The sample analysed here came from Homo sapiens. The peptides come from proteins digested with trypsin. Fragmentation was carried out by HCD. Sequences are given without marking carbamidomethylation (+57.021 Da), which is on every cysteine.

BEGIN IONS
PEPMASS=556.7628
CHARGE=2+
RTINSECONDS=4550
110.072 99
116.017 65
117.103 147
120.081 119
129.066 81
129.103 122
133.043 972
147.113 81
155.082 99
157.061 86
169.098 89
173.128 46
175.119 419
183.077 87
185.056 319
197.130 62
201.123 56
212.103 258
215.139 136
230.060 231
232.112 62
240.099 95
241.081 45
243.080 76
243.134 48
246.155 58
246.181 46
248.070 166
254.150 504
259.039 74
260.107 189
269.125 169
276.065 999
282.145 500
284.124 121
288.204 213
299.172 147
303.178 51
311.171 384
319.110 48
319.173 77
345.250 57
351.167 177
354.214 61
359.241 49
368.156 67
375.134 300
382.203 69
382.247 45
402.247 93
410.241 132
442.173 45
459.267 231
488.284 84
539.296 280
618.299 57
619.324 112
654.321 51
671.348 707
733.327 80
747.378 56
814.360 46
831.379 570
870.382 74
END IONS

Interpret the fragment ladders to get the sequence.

Charge 2+ and m/z 556.7628 put the neutral mass of the precursor at 1111.511 Da.

Take water plus a proton (19.018) as the start and read the y series from the C-terminus:
y1 175.119: +156.101 = R
y2 288.204: +113.085 = L/I
y3 402.247: +114.043 = N
y4 459.267: +57.020 = G
y6 671.348: +212.081 = a gap that fits D + P (order open)
y7 831.379: +160.031 = C(+57.02)
From: last y ion; to: whole peptide (MH+); difference: 281.14 = a gap, left open

b ladder as read from the N-terminus, with a proton (1.007) as the base:
b ion 183.077: +182.070 = a gap, left open
b ion 282.145: +99.068 = V
b ion 442.173: +160.028 = C(+57.02)

So far the sequence reads <182.070>VC<212.081>GNLR, with masses in place of the unread parts. Any L could be I.

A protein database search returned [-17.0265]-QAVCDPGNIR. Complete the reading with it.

182.070 = [-17.0265]-QA (calculated 182.069)
212.081 = DP (calculated 212.080)
The peptide's calculated mass is 1111.508 Da.

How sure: 99%
Marked peaks:
m/z 175.12: y1
m/z 288.20: y2
m/z 402.25: y3
m/z 459.27: y4
m/z 671.35: y6
m/z 831.38: y7
m/z 183.08: b2
m/z 282.15: b3
m/z 442.17: b4
m/z 539.30: y5-17
m/z 654.32: y6-17
m/z 814.36: y7-17
m/z 155.08: a2
m/z 254.15: a3
m/z 269.13: internal PGN
m/z 375.13: internal VCD
m/z 133.04: imm. C(cam)